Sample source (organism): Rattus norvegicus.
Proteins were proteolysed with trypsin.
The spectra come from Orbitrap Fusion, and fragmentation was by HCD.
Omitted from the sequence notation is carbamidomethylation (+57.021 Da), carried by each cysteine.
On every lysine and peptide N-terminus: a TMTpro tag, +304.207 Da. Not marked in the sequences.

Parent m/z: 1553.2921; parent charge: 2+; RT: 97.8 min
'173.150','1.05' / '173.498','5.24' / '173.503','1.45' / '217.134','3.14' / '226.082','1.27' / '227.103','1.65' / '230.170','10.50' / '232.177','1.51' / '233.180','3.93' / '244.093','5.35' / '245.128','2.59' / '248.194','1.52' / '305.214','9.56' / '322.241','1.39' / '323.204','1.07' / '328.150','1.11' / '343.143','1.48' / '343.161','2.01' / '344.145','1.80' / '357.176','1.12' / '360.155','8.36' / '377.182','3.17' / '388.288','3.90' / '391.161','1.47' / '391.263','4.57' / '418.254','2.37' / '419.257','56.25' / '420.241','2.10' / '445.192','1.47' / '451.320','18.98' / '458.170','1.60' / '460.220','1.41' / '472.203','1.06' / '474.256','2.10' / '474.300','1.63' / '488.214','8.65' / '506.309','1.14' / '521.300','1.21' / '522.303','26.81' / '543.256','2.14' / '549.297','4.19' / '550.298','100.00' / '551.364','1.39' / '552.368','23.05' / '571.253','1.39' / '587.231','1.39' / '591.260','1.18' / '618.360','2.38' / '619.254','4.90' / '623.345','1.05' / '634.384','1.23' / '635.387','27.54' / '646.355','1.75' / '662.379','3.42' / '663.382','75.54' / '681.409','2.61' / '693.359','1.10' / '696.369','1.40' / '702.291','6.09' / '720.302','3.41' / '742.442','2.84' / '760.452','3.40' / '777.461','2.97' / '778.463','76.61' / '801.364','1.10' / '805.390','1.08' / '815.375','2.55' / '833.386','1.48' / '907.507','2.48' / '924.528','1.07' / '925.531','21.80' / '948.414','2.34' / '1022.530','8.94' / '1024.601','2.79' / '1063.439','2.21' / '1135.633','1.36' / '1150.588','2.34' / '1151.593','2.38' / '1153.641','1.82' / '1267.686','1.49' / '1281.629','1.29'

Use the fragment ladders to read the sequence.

The precursor sits at m/z 1553.2921 with charge 2+, so the neutral mass is 3104.570 Da.

y ions in order from the C-terminus, measured from water plus a proton (19.018):
y1 451.320: +432.302 = K(+304.21)
y2 552.368: +101.048 = T
y3 681.409: +129.041 = E
y4 778.463: +97.054 = P
y5 925.531: +147.068 = F
y6 1024.601: +99.070 = V
y7 1153.641: +129.040 = E
y8 1267.686: +114.045 = N
Last y -> MH+ (whole peptide): 1837.89 = residues left unassigned

b series (read from the N-terminus; start 1.007, a proton):
b1 419.257: +418.250 = N with the terminal +304.21
b2 550.298: +131.041 = M
b3 663.382: +113.084 = L/I
b5 907.507: +244.125 = a gap, perhaps F + P, or L/I + M
b6 1022.530: +115.023 = D
b7 1150.588: +128.058 = Q
b8 1281.629: +131.041 = M

The complement of y 1267.686 lies 557.27 from b 1281.629: residues left unassigned

What the steps support is NML(244.125 Da)DQM(557.27 Da)NEVFPETK; they leave the rest open. Any L could be I.

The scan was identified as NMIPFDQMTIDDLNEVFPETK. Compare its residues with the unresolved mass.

244.125 = PF (calculated 244.121)
557.27 = TIDDL (calculated 557.270)
Calculated mass 3104.570 Da; observed 3104.570 Da.

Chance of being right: 0.99
Peak assignments: 217.134 [PF-CO internal], 227.103 [PE internal], 244.093 [DQ internal], 245.128 [PF internal], 305.214 [intact tag], 328.150 [PET internal], 343.161 [DLN internal], 344.145 [IDD internal], 357.176 [LNE internal], 360.155 [PFD internal], 391.161 [FDQ internal], 391.263 [a1], 419.257 [b1], 445.192 [TIDD internal], 451.320 [y1], 472.203 [DLNE internal], 488.214 [PFDQ internal], 522.303 [a2], 550.298 [b2], 552.368 [y2], 619.254 [PFDQM internal], 635.387 [a3], 646.355 [b3-NH3], 663.382 [b3], 681.409 [y3], 720.302 [PFDQMT internal], 760.452 [y4-H2O], 778.463 [y4], 907.507 [b5], 925.531 [y5], 1022.530 [b6], 1024.601 [y6], 1135.633 [y7-H2O], 1150.588 [b7], 1151.593 [b7 13C], 1153.641 [y7], 1267.686 [y8], 1281.629 [b8]